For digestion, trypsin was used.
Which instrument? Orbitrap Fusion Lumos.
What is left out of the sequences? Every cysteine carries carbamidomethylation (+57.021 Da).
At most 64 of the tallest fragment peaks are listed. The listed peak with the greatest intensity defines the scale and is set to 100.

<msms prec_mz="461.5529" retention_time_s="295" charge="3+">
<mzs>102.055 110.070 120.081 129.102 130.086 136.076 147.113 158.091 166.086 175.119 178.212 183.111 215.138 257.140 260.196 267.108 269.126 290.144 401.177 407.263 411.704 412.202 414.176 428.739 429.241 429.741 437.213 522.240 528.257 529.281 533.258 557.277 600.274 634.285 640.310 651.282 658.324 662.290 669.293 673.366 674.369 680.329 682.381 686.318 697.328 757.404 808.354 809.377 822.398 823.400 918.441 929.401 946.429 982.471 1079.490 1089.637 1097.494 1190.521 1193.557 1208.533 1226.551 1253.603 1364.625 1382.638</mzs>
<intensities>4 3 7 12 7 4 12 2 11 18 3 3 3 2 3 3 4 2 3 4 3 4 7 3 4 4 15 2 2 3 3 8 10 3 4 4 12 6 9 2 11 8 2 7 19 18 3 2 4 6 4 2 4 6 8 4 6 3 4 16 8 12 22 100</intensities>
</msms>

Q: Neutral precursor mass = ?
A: The neutral mass is 1381.637 Da, from (m/z − 1.00728) × 3.

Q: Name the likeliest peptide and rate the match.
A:
#1 ERDREPYFDR (firm)

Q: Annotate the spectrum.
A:
ion	m/z
y1	175.119
y2	290.144
y3	437.213
y4	600.274
y5	697.328
y7	982.471
y8	1097.494
y9	1253.603
b3	401.177
b4	557.277
b5	686.318
b7	946.429
b9	1208.533
y1-NH3	158.091
y6-H2O	808.354
y8-H2O	1079.490
b2-NH3	269.126
b5-NH3	669.293
b7-NH3	929.401
b9-H2O	1190.521
a1	102.055
a4	529.281
a5	658.324
a7	918.441
prec	1382.638
imm. F	120.081
imm. Y	136.076

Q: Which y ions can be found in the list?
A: y1, y2, y3, y4, y5, y7, y8 and y9.

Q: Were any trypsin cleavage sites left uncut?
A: Total missed: 2 (after R2 and R4).

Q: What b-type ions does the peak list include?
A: b3, b4, b5, b7 and b9.

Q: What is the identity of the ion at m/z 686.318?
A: The peak at m/z 686.318 is assigned to b5, which represents the first 5 residues (ERDRE), charge 1+.